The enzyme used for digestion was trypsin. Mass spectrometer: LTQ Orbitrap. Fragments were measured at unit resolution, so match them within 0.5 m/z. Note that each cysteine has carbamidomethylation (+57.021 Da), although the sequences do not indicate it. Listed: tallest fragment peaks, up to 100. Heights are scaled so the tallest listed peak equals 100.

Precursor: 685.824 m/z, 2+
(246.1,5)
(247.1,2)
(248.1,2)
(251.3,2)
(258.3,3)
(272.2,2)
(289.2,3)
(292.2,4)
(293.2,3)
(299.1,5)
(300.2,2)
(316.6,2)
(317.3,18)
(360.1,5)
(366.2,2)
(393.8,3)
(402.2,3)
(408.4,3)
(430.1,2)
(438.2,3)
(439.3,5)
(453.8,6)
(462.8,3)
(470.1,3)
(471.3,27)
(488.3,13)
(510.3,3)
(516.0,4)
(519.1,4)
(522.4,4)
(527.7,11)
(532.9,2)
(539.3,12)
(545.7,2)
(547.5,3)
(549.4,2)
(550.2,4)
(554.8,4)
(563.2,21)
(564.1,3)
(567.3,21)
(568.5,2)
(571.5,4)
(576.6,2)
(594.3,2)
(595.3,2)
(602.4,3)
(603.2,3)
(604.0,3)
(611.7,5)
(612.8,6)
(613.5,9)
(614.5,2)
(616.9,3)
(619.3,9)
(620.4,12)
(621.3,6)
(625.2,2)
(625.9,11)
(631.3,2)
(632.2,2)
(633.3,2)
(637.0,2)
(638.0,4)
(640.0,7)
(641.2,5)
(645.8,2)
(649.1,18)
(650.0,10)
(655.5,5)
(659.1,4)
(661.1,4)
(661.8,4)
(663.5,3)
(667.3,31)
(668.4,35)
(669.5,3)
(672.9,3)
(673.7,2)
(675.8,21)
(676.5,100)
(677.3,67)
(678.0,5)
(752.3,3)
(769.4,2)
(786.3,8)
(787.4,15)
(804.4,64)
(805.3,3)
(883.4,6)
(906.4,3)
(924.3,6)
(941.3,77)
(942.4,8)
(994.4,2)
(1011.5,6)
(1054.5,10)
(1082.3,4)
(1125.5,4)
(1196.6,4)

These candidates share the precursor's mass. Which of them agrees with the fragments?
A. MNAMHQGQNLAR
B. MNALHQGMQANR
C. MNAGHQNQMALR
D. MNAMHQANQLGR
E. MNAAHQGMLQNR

It is B, MNALHQGMQANR. The counts of b and y ions that match are 10 for A, 23 for B, 8 for C, 10 for D and 12 for E.

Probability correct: 99%
Assignments: 360.1 y3 +ANR, 488.3 y4 +Q, 619.3 y5 +M, 804.4 y7 +QG, 941.3 y8 +H, 1054.5 y9 +L, 527.7 y9^2, 1125.5 y10 +A, 563.2 y10^2, 620.4 y11^2 +N, 246.1 b2 +MN, 317.3 b3 +A, 430.1 b4 +L, 567.3 b5 +H, 752.3 b7 +QG, 883.4 b8 +M, 1011.5 b9 +Q, 1196.6 b11 +AN, 272.2 y2-17, 787.4 y7-17, 299.1 b3-18, 550.2 b5-17, 994.4 b9-17, 402.2 a4, 539.3 a5, 667.3 a6, 471.3 y8^2 or y4-17, 805.3 y7 13C, 942.4 y8 13C